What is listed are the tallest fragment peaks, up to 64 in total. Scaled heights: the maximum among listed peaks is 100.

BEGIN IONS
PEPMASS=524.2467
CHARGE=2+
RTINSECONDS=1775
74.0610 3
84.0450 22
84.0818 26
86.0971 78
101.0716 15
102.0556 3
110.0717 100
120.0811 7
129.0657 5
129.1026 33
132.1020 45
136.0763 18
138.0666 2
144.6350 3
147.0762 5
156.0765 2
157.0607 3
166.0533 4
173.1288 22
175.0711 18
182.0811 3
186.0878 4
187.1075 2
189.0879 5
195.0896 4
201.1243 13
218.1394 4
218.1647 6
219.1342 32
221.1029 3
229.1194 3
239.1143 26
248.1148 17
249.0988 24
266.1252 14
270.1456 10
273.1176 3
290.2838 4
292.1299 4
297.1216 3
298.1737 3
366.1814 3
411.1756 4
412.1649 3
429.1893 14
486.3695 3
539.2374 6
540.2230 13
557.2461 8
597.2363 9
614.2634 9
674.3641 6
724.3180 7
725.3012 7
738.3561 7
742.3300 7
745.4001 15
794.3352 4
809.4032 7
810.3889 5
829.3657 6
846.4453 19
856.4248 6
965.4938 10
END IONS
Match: QHYQGQSSI
Certainty: 99%
Could also be: nothing close
Theoretical neutral mass: 1046.4781 Da; Explained intensity: 65%; Bond coverage: 7 of 8; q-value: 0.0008; Protein: Calcium-responsive transactivator (SS18L1, O75177); Protein positions: 206-214; Protein's organism: Homo sapiens; Observed mass: 1046.479 Da; Residues the ladder does not order: Q1-H2
Annotation:
84.05  imm. Q-NH3
86.10  imm. L/I
101.07  a1
110.07  imm. H
132.10  y1
136.08  imm. Y
147.08  int(SS-CO)
157.06  int(SS-H2O)
175.07  int(SS)
186.09  int(QG)
201.12  y2-H2O
219.13  y2
248.11  b2-H2O
249.10  b2-NH3
266.13  b2
273.12  int(GQS)
292.13  int(YQ)
411.18  b3-H2O
412.16  b3-NH3
429.19  b3
539.24  b4-H2O
540.22  b4-NH3
557.25  b4
597.24  b5-NH3
614.26  b5
724.32  b6-H2O
725.30  b6-NH3
742.33  b6
829.37  b7

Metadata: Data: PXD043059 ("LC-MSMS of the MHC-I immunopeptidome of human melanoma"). Organism: Homo sapiens. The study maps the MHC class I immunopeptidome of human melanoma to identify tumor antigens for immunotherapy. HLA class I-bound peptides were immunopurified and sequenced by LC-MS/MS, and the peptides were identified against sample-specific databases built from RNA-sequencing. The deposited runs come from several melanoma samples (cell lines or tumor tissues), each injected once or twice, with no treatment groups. Experimental condition: extract: MHC class I immunoprecipitated peptides. Enzyme: none (no digestion step). Mass spectrometer: orbitrap.